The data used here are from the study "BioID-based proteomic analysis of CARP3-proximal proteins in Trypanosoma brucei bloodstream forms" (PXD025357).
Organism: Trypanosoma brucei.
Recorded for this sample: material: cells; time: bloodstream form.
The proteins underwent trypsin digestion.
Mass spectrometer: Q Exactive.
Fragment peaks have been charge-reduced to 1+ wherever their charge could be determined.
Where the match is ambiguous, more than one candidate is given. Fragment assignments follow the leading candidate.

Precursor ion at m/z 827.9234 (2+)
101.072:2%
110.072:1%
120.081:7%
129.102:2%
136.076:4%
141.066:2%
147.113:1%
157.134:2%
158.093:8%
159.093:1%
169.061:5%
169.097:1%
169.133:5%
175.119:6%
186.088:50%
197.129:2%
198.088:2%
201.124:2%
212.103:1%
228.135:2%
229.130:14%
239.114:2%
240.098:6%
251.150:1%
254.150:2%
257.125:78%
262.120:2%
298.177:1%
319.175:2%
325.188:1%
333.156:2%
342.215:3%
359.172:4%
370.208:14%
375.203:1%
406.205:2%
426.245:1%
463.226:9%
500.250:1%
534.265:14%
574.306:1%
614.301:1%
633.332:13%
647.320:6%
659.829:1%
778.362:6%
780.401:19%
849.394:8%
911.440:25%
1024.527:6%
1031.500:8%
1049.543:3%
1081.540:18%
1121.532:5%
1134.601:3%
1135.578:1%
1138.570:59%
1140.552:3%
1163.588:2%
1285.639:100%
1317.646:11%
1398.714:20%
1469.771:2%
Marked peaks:
120.081 → imm F
158.093 → a2
169.061 → b2-NH3
175.119 → y1
186.088 → b2
228.135 → int. GGL
229.130 → a3
239.114 → b3-H2O
240.098 → b3-NH3
257.125 → b3
262.120 → int. FGG
319.175 → y3
342.215 → a4
359.172 → int. GGLM
370.208 → b4
375.203 → int. IFGG
406.205 → y4
463.226 → y5
500.250 → b5-NH3
534.265 → y6
614.301 → b7-NH3
633.332 → y7
780.401 → y8
911.440 → y9
1024.527 → y10
1081.540 → y11
1121.532 → y12-NH3
1138.570 → y12
1285.639 → y13
1398.714 → y14
1469.771 → y15
Interpretation: NAAIFGGLMFVAGSSGR, very high
Theoretical neutral mass: 1653.8297 Da
Precursor mass error: +1.5 ppm
Explained intensity: 85%
Protein match: DoxX (Tb04.1H19.1060, Q584D4)
Protein positions: 123-139
Organism: Trypanosoma brucei
Precursor neutral mass: 1653.832 Da
Order not fixed by the main ion series: N1-A2, S15-G16